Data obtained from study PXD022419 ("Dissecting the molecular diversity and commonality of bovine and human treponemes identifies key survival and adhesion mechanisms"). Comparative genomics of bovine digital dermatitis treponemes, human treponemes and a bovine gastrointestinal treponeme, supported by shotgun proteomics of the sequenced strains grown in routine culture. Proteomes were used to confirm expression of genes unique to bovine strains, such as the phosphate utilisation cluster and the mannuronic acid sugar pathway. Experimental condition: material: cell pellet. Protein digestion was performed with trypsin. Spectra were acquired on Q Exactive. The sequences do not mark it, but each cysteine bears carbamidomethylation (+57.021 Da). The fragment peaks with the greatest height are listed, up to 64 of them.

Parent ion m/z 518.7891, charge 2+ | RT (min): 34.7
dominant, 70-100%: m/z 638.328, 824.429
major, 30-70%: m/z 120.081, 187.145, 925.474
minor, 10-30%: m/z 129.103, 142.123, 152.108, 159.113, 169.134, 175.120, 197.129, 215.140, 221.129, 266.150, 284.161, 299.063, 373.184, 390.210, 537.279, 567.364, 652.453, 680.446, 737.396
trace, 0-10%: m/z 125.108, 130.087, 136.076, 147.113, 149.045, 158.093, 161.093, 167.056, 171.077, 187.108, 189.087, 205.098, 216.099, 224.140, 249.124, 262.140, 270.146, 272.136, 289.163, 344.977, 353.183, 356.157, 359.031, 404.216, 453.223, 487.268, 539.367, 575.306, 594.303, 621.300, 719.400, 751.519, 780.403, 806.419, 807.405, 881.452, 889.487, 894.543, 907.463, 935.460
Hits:
1. FGLDSELKK (90%)
PTMs: none
Chemical formula: C47H77N11O15
Explained intensity: 9%
Backbone bonds with an ion: 4 of 8
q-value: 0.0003
From protein: ATPase (FUT82_06440, A0A0B7GUZ4)
Protein positions: 181-189
Measured neutral mass: 1035.564 Da
Residues whose order the peaks leave open: D4-K8
Explained peaks: {"y1": 147.113, "y6": 719.400, "y8": 889.487, "b2": 205.098, "y1-H2O": 129.103, "y1-NH3": 130.087, "imm F": 120.081}